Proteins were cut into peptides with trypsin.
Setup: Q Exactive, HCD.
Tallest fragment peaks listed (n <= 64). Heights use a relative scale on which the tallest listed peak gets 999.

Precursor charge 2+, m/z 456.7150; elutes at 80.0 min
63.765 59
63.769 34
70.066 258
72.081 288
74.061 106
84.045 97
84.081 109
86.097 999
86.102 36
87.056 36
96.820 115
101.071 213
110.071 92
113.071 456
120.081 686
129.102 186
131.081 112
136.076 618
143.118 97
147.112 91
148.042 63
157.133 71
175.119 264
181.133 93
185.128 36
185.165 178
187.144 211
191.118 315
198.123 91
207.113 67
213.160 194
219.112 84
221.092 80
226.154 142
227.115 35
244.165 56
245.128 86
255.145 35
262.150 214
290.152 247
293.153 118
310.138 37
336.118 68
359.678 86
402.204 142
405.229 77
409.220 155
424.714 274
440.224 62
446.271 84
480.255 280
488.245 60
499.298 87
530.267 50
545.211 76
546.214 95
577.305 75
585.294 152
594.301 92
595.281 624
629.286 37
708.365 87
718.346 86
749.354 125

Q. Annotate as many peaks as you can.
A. 175.12 [y1 +R] | 446.27 [y4 +ASL] | 577.31 [y5 +M] | 749.35 [y7 +GD] | 221.09 [b2 +YG] | 336.12 [b3 +D] | 86.10 [imm. L/I] | 136.08 [imm. Y]

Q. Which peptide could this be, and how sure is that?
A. YGDMASLR
ID confidence: 98%

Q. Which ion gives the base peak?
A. The ion observed at m/z 86.097 is imm. L/I. It represents the immonium ion of leucine or isoleucine.